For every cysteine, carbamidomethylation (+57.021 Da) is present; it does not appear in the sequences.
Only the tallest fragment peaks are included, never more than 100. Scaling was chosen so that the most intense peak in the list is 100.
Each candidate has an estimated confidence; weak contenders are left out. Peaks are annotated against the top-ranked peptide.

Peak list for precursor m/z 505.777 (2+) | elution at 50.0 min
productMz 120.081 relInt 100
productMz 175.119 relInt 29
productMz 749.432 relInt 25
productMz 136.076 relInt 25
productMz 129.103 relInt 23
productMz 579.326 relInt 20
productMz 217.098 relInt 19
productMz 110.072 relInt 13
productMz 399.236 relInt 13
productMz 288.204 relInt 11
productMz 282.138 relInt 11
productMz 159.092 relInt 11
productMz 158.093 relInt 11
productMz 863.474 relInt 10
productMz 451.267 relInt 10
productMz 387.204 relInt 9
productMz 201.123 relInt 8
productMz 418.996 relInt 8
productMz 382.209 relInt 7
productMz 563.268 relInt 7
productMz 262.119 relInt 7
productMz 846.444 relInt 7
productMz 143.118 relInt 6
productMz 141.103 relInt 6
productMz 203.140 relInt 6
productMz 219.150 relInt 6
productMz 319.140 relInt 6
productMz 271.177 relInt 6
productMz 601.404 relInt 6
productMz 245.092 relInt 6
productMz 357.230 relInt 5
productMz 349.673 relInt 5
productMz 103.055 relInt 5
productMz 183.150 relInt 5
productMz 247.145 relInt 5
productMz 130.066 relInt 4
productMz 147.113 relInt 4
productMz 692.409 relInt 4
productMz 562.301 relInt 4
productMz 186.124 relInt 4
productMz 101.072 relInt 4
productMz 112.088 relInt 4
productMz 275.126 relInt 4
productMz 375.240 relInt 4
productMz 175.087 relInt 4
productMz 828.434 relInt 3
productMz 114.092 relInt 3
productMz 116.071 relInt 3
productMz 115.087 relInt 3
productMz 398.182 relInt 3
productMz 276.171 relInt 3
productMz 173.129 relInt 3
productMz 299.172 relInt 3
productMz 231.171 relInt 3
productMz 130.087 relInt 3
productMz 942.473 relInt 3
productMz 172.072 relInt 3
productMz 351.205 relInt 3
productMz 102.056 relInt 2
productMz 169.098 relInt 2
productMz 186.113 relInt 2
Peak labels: 175.119 = y1 +R, 288.204 = y2 +L, 451.267 = y3 +Y, 579.326 = y4 +Q, 692.409 = y5 +L, 749.432 = y6 +G, 863.474 = y7 +N, 262.119 = b2 +FN, 319.140 = b3 +G, 158.093 = y1-NH3, 271.177 = y2-NH3, 562.301 = y4-NH3, 846.444 = y7-NH3, 245.092 = b2-NH3, 172.072 = int NG, 299.172 = int GLQ, 101.072 = Q immonium, 112.088 = R-NH3 immonium, 120.081 = F immonium, 136.076 = Y immonium
Candidate: FNGLQYLR
ID confidence: high
Molecular formula: C47H71N13O12; Calculated monoisotopic mass: 1009.5345 Da; Share of listed intensity explained: 55%; Cleavages seen: 7 of 7; Order not fixed by the main ion series: none

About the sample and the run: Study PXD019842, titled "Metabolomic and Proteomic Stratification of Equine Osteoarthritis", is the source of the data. Material from Equus caballus was analysed. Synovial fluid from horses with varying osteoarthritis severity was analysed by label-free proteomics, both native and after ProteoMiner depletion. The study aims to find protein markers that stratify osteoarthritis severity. Sample conditions: material: synovial fluid; extract: ProteoMiner depleted. Cleaved with trypsin. What were the spectra measured on? Q Exactive.